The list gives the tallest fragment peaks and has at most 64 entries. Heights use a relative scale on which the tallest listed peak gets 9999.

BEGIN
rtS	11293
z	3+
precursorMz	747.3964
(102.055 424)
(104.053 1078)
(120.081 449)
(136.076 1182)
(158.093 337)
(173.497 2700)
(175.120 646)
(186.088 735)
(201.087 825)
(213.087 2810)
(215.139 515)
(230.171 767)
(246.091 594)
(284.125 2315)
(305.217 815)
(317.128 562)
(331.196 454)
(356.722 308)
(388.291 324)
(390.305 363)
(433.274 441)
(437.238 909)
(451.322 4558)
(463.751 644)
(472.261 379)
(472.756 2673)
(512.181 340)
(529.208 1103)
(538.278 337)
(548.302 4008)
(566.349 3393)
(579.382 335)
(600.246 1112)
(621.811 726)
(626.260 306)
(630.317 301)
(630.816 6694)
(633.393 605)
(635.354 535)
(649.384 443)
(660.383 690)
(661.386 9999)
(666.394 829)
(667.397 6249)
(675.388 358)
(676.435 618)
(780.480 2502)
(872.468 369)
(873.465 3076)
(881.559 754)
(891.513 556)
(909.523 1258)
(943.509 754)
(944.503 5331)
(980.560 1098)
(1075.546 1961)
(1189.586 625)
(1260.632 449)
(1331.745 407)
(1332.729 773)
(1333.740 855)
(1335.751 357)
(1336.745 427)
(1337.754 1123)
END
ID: [TMTpro]-QDLPN[Deamidated]AMNAAEITDK[TMTpro] - 0.95
Modified residues: a TMTpro tag on the N-terminus, deamidation on N5 and a TMTpro tag on K15
Chemical formula: C83[13C]14H160N20[15N]4O33S
Matched intensity: 67%
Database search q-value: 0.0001
Residues whose order the peaks leave open: P4-N5
Peak labels: 102.055 Imm-E, 104.053 Imm-M, 158.093 internal NA-CO, 186.088 internal NA, 201.087 internal AE, 213.087 internal PN[Deamidated], 215.139 internal IT, 246.091 internal MN, 284.125 internal PN[Deamidated]A, 305.217 cleaved tag, 317.128 internal AMN, 433.274 b1, 451.322 y1, 529.208 internal PN[Deamidated]AMN, 548.302 b2, 566.349 y2, 600.246 internal PN[Deamidated]AMNA, 633.393 a3, 649.384 y3-H2O, 661.386 b3, 667.397 y3, 780.480 y4, 873.465 b5, 891.513 y5-H2O, 909.523 y5, 944.503 b6, 980.560 y6, 1075.546 b7, 1189.586 b8, 1260.632 b9

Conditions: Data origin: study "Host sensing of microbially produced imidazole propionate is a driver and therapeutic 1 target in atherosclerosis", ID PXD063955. Origin (species): Mus musculus. Peptides were produced with trypsin as the protease. Spectra from Orbitrap Fusion, fragmentation method HCD.